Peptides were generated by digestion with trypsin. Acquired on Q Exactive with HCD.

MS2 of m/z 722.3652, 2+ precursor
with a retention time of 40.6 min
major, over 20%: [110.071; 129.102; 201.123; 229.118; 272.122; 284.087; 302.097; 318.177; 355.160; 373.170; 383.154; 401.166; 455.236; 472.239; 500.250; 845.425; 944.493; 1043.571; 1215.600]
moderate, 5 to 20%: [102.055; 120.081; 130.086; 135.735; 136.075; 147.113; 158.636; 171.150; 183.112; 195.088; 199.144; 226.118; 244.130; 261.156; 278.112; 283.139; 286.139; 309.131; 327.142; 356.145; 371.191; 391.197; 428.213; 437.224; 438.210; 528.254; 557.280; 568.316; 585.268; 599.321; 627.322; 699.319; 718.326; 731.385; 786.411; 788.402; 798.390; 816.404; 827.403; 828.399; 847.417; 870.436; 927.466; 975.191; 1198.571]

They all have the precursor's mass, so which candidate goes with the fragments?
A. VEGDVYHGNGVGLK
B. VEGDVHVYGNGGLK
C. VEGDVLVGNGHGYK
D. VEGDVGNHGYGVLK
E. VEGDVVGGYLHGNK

E; VEGDVVGGYLHGNK. Per candidate, the matched b and y ions number 7 for A, 7 for B, 7 for C, 7 for D and 14 for E.

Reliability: 0.99
Assigned peaks:
immonium E	102.055
immonium H	110.071
y1-H2O	129.102
y1-NH3	130.086
immonium Y	136.075
y1	147.113
VV-CO internal	171.150
HG internal	195.088
VV internal	199.144
a2	201.123
b2	229.118
y2-NH3	244.130
y2	261.156
GDV internal	272.122
GGY internal	278.112
EGD-H2O internal	284.087
b3	286.139
EGD internal	302.097
HGN internal	309.131
y3	318.177
GDVV internal	371.191
a4	373.170
b4-H2O	383.154
GGYL internal	391.197
b4	401.166
y4-H2O	437.224
y4-NH3	438.210
y4	455.236
y5	568.316
y6	731.385
y7	788.402
y8-NH3	828.399
y8	845.425
y9-NH3	927.466
y9	944.493
y10	1043.571
y12	1215.600